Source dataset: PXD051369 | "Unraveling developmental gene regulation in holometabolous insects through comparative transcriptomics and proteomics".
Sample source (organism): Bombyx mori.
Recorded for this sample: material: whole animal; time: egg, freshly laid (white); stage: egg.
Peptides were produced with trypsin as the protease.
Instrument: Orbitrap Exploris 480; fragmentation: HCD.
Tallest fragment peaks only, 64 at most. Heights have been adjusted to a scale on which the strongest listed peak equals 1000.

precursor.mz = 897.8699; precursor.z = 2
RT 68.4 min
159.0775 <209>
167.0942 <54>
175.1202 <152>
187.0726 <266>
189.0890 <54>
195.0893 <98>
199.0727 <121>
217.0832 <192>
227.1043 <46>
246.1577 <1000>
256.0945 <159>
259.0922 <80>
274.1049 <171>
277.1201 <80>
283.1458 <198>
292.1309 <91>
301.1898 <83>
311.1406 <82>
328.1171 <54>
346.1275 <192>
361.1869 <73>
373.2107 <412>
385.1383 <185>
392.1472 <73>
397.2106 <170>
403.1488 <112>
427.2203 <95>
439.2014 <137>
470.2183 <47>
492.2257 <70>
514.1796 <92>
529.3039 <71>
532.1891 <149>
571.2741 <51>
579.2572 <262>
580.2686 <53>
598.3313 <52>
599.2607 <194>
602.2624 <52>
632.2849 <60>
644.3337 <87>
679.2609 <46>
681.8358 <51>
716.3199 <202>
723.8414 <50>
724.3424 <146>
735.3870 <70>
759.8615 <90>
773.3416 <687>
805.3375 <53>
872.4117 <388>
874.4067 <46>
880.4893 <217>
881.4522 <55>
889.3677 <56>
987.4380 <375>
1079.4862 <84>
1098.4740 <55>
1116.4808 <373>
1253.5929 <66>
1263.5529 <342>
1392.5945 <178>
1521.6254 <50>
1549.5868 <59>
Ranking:
1) DASEEFEDVGHSMDAR, near certain, 99%
Calculated mass: 1793.7163 Da | Error: +5.0 ppm | Cleavages seen: 14 of 15 | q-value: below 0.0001 | From protein: Cytochrome b5 (100127129, Q2F5S4) | Protein positions: 54-69 | Protein's organism: Bombyx mori | Order not shown by the fragments: D1-A2
Marked peaks: 159.0775 a2 | 167.0942 int(GH-CO) | 175.1202 y1 | 187.0726 b2 | 189.0890 int(SE-CO) | 195.0893 int(GH) | 199.0727 int(SE-H2O) | 217.0832 int(SE) | 246.1577 y2 | 256.0945 b3-H2O | 259.0922 int(EE) | 274.1049 b3 | 277.1201 int(EF) | 328.1171 int(SEE-H2O) | 346.1275 int(SEE) | 361.1869 y3 | 385.1383 b4-H2O | 392.1472 int(FED) | 403.1488 b4 | 492.2257 y4 | 514.1796 b5-H2O | 532.1891 b5 | 579.2572 y5 | 632.2849 y11^2+ | 679.2609 b6 | 716.3199 y6 | 773.3416 y7 | 872.4117 y8 | 987.4380 y9 | 1098.4740 y10-H2O | 1116.4808 y10 | 1263.5529 y11 | 1392.5945 y12 | 1521.6254 y13 | 1549.5868 b14